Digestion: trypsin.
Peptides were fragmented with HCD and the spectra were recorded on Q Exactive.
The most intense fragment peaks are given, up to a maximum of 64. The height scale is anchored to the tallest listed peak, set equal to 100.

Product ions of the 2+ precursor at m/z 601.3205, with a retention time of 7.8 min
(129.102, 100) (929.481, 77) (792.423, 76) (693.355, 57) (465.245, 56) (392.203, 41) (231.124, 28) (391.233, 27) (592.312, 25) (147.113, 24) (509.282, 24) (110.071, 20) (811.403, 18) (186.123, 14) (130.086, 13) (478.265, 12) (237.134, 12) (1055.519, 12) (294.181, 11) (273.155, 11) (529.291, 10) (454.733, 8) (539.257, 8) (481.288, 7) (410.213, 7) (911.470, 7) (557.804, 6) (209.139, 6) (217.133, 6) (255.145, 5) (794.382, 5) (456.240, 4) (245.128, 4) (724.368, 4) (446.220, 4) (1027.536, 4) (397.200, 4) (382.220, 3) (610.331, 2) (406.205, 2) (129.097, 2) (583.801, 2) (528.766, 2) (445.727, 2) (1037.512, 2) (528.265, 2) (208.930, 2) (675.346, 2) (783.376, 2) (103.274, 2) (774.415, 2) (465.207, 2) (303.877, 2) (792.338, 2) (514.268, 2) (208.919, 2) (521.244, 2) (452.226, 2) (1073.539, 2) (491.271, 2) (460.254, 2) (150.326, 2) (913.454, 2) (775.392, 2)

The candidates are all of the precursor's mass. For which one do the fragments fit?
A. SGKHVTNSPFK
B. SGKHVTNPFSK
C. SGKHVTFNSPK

SGKHVTNSPFK, labeled A.

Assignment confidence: 0.99
Explained peaks: 129.102 (y1-H2O), 929.481 (y8), 792.423 (y7), 693.355 (y6), 465.245 (y8++), 392.203 (b4-H2O), 391.233 (y3), 592.312 (y5), 147.113 (y1), 509.282 (b5), 110.071 (H immonium), 811.403 (b8), 186.123 (int GK), 130.086 (y1-NH3), 478.265 (y4), 237.134 (int HV), 1055.519 (b10), 294.181 (y2), 273.155 (b3), 529.291 (y9++), 454.733 (b9++), 481.288 (a5), 410.213 (b4), 911.470 (y8-H2O), 557.804 (y10++), 209.139 (int HV-CO), 217.133 (int PF-CO), 255.145 (b5++), 794.382 (b8-NH3), 456.240 (y8-H2O++), 245.128 (int PF), 724.368 (b7), 446.220 (b9-NH3++), 1027.536 (a10), 397.200 (b8-H2O++), 382.220 (a4), 610.331 (b6), 406.205 (b8++), 528.766 (b10++ M+1), 445.727 (b9-H2O++), 1037.512 (b10-H2O), 528.265 (b10++), 675.346 (y6-H2O), 774.415 (y7-H2O), 452.226 (int HVTN), 491.271 (b5-H2O), 460.254 (y4-H2O), 775.392 (y7-NH3)